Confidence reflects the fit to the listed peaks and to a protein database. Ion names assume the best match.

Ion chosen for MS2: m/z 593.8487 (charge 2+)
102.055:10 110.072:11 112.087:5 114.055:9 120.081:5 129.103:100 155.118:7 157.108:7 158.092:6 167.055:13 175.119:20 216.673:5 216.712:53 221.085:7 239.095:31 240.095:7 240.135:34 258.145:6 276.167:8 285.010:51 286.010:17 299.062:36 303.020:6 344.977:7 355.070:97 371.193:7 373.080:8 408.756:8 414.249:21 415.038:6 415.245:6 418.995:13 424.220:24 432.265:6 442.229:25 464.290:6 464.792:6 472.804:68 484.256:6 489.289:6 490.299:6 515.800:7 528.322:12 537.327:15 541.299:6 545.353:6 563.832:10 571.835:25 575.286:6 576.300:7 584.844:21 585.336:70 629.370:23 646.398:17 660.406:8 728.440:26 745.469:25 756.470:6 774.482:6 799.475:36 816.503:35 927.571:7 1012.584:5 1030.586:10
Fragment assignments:
- 175.119: y1
- 276.167: y2
- 432.265: y3
- 545.353: y4
- 646.398: y5
- 745.469: y6
- 816.503: y7
- 408.756: y7(2+)
- 472.804: y8(2+)
- 537.327: y9(2+)
- 114.055: b1
- 371.193: b3
- 442.229: b4
- 541.299: b5
- 1012.584: b9
- 157.108: y1-H2O
- 158.092: y1-NH3
- 415.245: y3-NH3
- 528.322: y4-NH3
- 629.370: y5-NH3
- 728.440: y6-NH3
- 799.475: y7-NH3
- 927.571: y8-NH3
- 464.290: y8-NH3(2+)
- 424.220: b4-H2O
- 584.844: p-H2O(2+)
- 585.336: p-NH3(2+)
- 240.135: EK-H2O internal
- 258.145: EK internal
- 102.055: imm. E
- 112.087: imm. R-NH3
- 464.792: y8-NH3(2+) iso1
Ranking:
1) [Acetyl]-AEKAVTIRTR, 99%
PTMs: acetylation on the N-terminus
Molecular formula: C50H91N17O16
Monoisotopic mass: 1185.6830 Da
Backbone bonds with an ion: 9 of 9
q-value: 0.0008
Measured neutral mass: 1185.683 Da

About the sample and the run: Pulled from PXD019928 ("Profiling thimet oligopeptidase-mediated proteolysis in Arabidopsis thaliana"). The sample was prepared from Arabidopsis thaliana. Recorded for this sample: strain: Col-0; material: leaf (rosette); genotype: wild type; time: 6 weeks; extract: TCA/acetone extract, SCX peptide enrichment. Proteolysis was carried out with trypsin. Recorded on Q Exactive HF-X.